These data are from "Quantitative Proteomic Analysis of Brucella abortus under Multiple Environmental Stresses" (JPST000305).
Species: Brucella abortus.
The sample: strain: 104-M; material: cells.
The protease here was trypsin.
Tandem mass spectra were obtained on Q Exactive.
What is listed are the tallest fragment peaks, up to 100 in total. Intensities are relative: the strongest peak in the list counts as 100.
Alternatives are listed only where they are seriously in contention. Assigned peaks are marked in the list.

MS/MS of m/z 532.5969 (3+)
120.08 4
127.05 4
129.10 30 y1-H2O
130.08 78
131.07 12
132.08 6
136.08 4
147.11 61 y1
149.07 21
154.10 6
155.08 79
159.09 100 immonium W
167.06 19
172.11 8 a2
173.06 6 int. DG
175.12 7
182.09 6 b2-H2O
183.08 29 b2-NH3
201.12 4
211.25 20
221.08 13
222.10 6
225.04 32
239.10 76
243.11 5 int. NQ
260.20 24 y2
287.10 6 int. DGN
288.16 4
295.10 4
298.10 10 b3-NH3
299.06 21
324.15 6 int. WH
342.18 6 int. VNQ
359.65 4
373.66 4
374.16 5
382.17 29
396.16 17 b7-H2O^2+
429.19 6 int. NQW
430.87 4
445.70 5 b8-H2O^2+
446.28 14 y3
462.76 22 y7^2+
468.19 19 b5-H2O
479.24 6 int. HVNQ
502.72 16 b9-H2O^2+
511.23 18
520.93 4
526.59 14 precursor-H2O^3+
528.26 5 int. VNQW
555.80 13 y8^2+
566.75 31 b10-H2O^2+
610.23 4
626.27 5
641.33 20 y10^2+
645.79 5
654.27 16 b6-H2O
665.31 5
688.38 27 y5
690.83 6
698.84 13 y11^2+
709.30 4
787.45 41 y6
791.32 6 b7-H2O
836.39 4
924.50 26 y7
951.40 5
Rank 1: QADGNWHVNQWLK
How sure: 99%
PTMs: none
Molecular formula: C72H102N22O20
Precursor error: +3.0 ppm
Explained intensity: 54%
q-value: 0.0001
Precursor neutral mass: 1594.769 Da